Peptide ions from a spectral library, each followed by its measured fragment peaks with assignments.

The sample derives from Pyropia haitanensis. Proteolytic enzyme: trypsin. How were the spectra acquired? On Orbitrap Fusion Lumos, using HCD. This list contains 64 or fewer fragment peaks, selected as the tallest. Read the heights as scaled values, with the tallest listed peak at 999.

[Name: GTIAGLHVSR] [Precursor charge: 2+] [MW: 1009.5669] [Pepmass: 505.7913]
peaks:
120.078   49
129.102   95
129.209   46
131.080   63 [a2+]
136.075   110
149.044   223
150.044   82
151.040   56
157.133   146 [int(IA-CO)]
159.074   66 [b2+]
167.054   137
173.129   100
175.118   136 [y1+]
178.235   419
185.127   112 [int(IA)]
221.086   60
239.093   72
254.150   418 [b3-H2O+]
255.149   74
262.154   68 [y2+]
272.163   107 [b3+]
281.058   72
282.045   70
283.047   107
299.060   260
301.059   352
334.694   150 [y6++]
344.973   85
346.974   169
361.027   144
361.224   70 [y3+]
370.216   287 [y7++]
400.990   95
417.036   280
418.995   129
426.752   150 [y8++]
427.262   71
442.277   191
488.194   106
498.279   393 [y4+]
555.264   70
611.369   129 [y5+]
627.279   104
668.383   819 [y6+]
739.422   999 [y7+]
827.414   138
852.500   204 [y8+]
//
Assignment confidence: very high, 99%

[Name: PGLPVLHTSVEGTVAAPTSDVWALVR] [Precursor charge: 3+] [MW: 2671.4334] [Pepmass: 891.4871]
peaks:
171.111   38
175.119   59 [y1+]
178.206   54
178.245   85
217.138   49
245.131   33
268.166   103 [b3+]
279.135   477
350.170   54
572.313   68 [y10++]
572.813   72 [y10++ isotope]
594.322   50 [b12++]
630.862   44
635.848   200 [b13-H2O++]
637.340   31
644.389   85 [y5+]
644.858   41 [b13++]
645.365   59 [b13++ isotope]
685.373   46 [b14-H2O++]
685.890   34
714.432   54 [b7+]
743.460   143 [y6+]
858.487   57 [y7+]
862.330   31
863.459   35
902.521   32 [b9+]
920.491   36 [y18-H2O++]
945.520   147 [y8+]
946.505   62
983.560   36 [b10-H2O+]
1001.583   60 [b10+]
1003.535   106
1004.523   55
1021.542   49
1037.495   60
1046.560   134 [y9+]
1076.479   59
1103.623   31
1126.552   31
1130.624   47 [b11+]
1131.591   33
1143.624   999 [y10+]
1177.590   34
1187.660   45 [b12+]
1214.656   209 [y11+]
1216.644   43
1260.591   55
1270.684   112 [b13-H2O+]
1271.710   60
1272.672   32
1285.697   250 [y12+]
1288.692   101 [b13+]
1320.584   252
1324.588   83
1325.570   42
1433.691   74
1449.704   38
1458.787   40 [b15+]
1459.782   42 [b15+ isotope]
1460.740   36
1476.707   210
1504.708   371
1529.833   72 [b16+]
1538.724   49
//
Assignment confidence: very high, 99%

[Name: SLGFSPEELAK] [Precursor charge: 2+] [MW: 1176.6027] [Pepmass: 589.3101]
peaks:
120.080   119 [immonium F]
131.998   45
136.077   147
147.113   83 [y1+]
173.128   999 [a2+]
175.120   124
178.242   197
187.108   101
187.144   109
201.124   279 [b2+]
207.117   65
215.142   83
218.148   104 [y2+]
258.145   186 [b3+]
443.189   68
469.231   70 [int(PEEL)]
556.280   66
627.293   68
686.372   355 [y6+]
687.393   81
773.409   324 [y7+]
774.402   116
831.469   83
920.475   79 [y8+]
977.499   669 [y9+]
//
Assignment confidence: very high, 99%